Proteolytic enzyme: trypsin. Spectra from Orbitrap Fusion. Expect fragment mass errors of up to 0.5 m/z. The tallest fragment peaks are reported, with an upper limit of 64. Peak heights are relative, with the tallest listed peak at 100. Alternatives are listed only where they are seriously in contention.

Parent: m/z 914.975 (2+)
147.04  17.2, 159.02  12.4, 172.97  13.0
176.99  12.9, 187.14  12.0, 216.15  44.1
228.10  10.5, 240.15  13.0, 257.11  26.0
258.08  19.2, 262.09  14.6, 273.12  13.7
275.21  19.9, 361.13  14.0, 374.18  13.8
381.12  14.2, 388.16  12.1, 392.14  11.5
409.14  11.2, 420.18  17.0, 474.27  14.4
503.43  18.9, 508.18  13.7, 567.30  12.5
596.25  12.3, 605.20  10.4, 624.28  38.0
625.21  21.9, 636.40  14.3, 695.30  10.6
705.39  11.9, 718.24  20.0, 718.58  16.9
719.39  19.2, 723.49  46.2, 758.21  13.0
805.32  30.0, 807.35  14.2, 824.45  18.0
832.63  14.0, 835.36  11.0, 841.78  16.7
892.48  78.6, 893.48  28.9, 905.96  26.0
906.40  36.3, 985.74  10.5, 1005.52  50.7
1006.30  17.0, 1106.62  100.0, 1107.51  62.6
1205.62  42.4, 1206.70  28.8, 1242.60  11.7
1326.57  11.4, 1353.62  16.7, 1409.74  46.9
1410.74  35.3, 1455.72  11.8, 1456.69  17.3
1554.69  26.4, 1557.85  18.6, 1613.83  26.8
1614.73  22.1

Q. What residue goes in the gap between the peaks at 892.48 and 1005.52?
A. The two peaks differ by 113.04; this matches leucine or isoleucine (L/I), residue mass 113.08.

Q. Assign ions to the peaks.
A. 147.04 y1, 216.15 b2, 257.11 y2-H2O, 273.12 b3, 275.21 y2, 374.18 y3, 420.18 b4, 503.43 y4 or y9^2+, 596.25 a6, 624.28 b6, 695.30 a7, 705.39 b7-H2O, 718.24 y6, 723.49 b7, 805.32 y7, 807.35 b8-NH3 or y15^2+, 824.45 b8, 892.48 y8, 893.48 y8 isotope, 906.40 p-H2O^2+, 1005.52 y9, 1106.62 y10, 1107.51 y10 isotope, 1205.62 y11, 1206.70 y11 isotope, 1326.57 b13, 1409.74 y13, 1410.74 y13 isotope, 1455.72 b14, 1554.69 b15, 1613.83 y15, 1614.73 y15 isotope

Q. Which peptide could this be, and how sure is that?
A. {"SKGFGFVTLSSSQEVQK": 0.99}